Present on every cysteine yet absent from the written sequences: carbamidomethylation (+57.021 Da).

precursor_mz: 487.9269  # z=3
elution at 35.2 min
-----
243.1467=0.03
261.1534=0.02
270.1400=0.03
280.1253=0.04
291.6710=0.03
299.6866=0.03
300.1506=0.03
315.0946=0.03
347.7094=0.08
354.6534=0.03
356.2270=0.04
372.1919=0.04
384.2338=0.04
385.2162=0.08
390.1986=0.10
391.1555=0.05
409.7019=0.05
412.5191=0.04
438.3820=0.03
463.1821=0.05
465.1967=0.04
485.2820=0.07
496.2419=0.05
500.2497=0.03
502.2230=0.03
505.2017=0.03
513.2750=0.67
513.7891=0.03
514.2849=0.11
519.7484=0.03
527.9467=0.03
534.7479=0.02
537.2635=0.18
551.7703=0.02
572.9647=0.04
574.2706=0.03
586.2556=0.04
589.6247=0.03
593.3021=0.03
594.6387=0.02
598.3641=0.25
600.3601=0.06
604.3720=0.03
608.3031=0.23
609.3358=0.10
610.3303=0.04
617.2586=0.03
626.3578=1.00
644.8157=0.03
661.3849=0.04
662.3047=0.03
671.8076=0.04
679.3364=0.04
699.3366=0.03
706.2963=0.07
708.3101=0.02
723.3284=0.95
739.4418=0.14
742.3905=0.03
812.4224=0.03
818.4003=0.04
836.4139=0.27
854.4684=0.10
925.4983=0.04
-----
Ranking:
#1 LRDQLLDAFENK (99%)
Molecular formula: C64H104N18O21; Monoisotopic mass: 1460.7623 Da; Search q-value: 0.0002; Protein: Portal protein (11, Q9B0B0); Location: 12-23; Protein's organism: Mycobacterium phage; Precursor neutral mass: 1460.759 Da
Identified fragments: 261.1534 [y2]; 372.1919 [y3-H2O]; 385.2162 [b3]; 390.1986 [y3]; 409.7019 [y7-H2O²⁺]; 463.1821 [int DAFE]; 485.2820 [a4]; 496.2419 [b4-NH3]; 513.2750 [b4]; 537.2635 [y4]; 598.3641 [a5]; 608.3031 [y5]; 609.3358 [b5-NH3]; 626.3578 [b5]; 706.2963 [y6-NH3]; 723.3284 [y6]; 739.4418 [b6]; 818.4003 [y7-H2O]; 836.4139 [y7]; 854.4684 [b7]; 925.4983 [b8]

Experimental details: Taxonomy: Mycobacterium phage Bxb1. Protease: trypsin. Tandem mass spectra were obtained on timsTOF Pro 2.